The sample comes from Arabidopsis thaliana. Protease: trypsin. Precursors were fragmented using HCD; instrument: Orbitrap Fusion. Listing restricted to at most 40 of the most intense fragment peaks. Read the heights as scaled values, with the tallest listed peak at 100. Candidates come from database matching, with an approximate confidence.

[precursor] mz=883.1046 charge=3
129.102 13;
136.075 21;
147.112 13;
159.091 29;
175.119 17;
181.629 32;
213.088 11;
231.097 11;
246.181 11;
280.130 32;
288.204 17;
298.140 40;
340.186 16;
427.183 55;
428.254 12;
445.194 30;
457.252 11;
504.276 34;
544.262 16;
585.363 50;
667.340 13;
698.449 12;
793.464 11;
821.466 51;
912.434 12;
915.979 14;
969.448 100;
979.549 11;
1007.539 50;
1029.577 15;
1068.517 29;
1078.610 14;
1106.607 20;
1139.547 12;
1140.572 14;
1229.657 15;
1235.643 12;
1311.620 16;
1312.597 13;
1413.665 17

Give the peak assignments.
175.119  y1 +R
288.204  y2 +L
504.276  y4 +SE
667.340  y5 +Y
912.434  y7 +NM
969.448  y8 +G
1068.517  y9 +V
1139.547  y10 +A
1311.620  y12 +GD
457.252  b4
821.466  b8
1007.539  b9 +W
1106.607  b10 +V
1235.643  b11 +E
793.464  a8
979.549  a9
1078.610  a10
213.088  int ET-H2O
231.097  int ET
136.075  immonium Y
159.091  immonium W

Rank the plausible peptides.
AQTRPAPVWVETGDAVGNMYSELR
P(correct): 99%

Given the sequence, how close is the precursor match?
The theoretical value, m/z 883.1026, yields a relative error of +2.2 ppm.

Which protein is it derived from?
Polyadenylate-binding protein-interacting protein 7 (CID7, O64843), residues 389 to 412; the same sequence is also encoded elsewhere (other genes: 3).